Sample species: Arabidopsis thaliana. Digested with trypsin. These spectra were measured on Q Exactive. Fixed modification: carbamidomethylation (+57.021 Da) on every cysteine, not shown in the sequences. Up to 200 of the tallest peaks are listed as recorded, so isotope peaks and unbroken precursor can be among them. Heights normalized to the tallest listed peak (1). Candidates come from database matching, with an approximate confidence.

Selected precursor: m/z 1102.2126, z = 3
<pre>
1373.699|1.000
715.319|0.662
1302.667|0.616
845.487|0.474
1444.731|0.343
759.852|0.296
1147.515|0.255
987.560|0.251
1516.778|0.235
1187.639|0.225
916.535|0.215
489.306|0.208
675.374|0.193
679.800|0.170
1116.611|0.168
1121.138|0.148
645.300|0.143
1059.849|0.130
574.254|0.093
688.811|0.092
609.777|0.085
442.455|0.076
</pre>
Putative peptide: LSSVTQSDEAEAASAAISAAAADAEAAGLWTQIK (confidence 90%)
Modifications: none
Monoisotopic mass: 3303.6107 Da
Error: +1.6 ppm
Bond coverage: 11 of 33
Protein's organism: Arabidopsis thaliana
Measured neutral mass: 3303.616 Da
Order not shown by the fragments: L1-E11, A12-A20, G28-L29, T31-K34
Annotation:
1373.699	y13
1302.667	y12
845.487	y7
1444.731	y14
1147.515	b11
987.560	y9
1187.639	y11
916.535	y8
489.306	y4
675.374	y5
1116.611	y10